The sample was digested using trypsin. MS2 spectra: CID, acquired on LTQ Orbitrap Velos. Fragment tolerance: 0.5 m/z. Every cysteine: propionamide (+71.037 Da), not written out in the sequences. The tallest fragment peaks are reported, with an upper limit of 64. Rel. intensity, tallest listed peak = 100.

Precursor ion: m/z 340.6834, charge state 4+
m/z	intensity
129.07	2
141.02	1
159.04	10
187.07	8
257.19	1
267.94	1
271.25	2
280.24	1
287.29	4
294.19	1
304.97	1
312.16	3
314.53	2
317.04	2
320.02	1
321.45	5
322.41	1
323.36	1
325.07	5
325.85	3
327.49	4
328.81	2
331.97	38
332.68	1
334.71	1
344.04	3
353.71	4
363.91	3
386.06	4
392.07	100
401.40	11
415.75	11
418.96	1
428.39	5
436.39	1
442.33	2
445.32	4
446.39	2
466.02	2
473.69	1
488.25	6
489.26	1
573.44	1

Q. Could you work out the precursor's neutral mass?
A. 1358.704 Da, found by subtracting 1.00728 from the m/z and multiplying the difference by 4.

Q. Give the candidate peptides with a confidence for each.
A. DADKEDIKGQIK - 99%

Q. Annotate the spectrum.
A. {"129.07": "y1-H2O", "159.04": "a2", "187.07": "b2", "287.29": "y5^2", "392.07": "y10^3", "401.40": "y7^2", "415.75": "y11^3", "445.32": "y4", "446.39": "y4 isotope"}

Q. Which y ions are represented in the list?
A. y4, y5, y7, y10 and y11.